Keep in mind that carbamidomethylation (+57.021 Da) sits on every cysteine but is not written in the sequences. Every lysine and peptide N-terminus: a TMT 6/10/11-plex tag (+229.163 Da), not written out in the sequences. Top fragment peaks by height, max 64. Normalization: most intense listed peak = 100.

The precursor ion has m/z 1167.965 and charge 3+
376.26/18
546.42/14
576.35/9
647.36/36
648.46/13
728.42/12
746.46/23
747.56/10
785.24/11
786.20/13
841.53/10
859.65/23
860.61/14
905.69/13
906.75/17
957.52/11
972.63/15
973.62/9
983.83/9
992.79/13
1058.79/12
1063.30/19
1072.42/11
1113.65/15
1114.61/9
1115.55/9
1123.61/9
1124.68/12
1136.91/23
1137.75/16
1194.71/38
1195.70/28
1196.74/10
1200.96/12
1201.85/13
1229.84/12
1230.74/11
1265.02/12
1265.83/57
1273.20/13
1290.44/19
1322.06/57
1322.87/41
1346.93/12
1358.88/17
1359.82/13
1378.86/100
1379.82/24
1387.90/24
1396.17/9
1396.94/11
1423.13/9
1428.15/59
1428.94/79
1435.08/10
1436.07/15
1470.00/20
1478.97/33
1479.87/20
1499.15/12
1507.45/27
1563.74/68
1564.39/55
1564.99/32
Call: QFAPIHAEAPEFIEM[+15.9949]SVEQ[+0.9840]EILVTGIK [50%] / Q[+0.9840]FAPIHAEAPEFIEM[+15.9949]SVEQEILVTGIK [10%] / anything else [40%]
Too few site-determining ions to place the modification firmly.
Precursor neutral mass: 3500.873 Da
Peak annotations (top candidate):
376.26/18 y1
546.42/14 y3
576.35/9 b3
647.36/36 y4
648.46/13 y4 isotope
728.42/12 y5-H2O
746.46/23 y5
747.56/10 y5 isotope
785.24/11 none
786.20/13 none
841.53/10 none
859.65/23 y6
860.61/14 y6 isotope
905.69/13 b14^2+
906.75/17 none
957.52/11 none
972.63/15 y7
973.62/9 y7 isotope
983.83/9 none
992.79/13 none
1058.79/12 none
1063.30/19 none
1072.42/11 b17^2+
1113.65/15 none
1114.61/9 none
1115.55/9 none
1123.61/9 b8
1124.68/12 none
1136.91/23 b18^2+
1137.75/16 none
1194.71/38 b9
1195.70/28 b9 isotope
1196.74/10 none
1200.96/12 b19^2+
1201.85/13 none
1229.84/12 none
1230.74/11 none
1265.02/12 none
1265.83/57 b20^2+
1273.20/13 none
1290.44/19 y21^2+
1322.06/57 b21^2+
1322.87/41 none
1346.93/12 none
1358.88/17 y22^2+
1359.82/13 none
1378.86/100 b22^2+
1379.82/24 none
1387.90/24 none
1396.17/9 none
1396.94/11 none
1423.13/9 none
1428.15/59 b23^2+
1428.94/79 none
1435.08/10 none
1436.07/15 none
1470.00/20 none
1478.97/33 b24^2+
1479.87/20 none
1499.15/12 none
1507.45/27 b25^2+
1563.74/68 b26^2+
1564.39/55 none
1564.99/32 none

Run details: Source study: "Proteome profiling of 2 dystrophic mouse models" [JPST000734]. The sample under study is from Mus musculus. Sample details: strain: C57BL/6 background; material: tibialis anterior muscle; health: mixed: healthy and Duchenne muscular dystrophy models; time: 16 weeks of age; multiplexed genotypes: wild type, mdx, mdx52 (3 mice each). Peptides were generated by digestion with trypsin. Peptides were fragmented with CID and the spectra were recorded on Q Exactive. The fragment scans are low resolution (about ±0.5 m/z).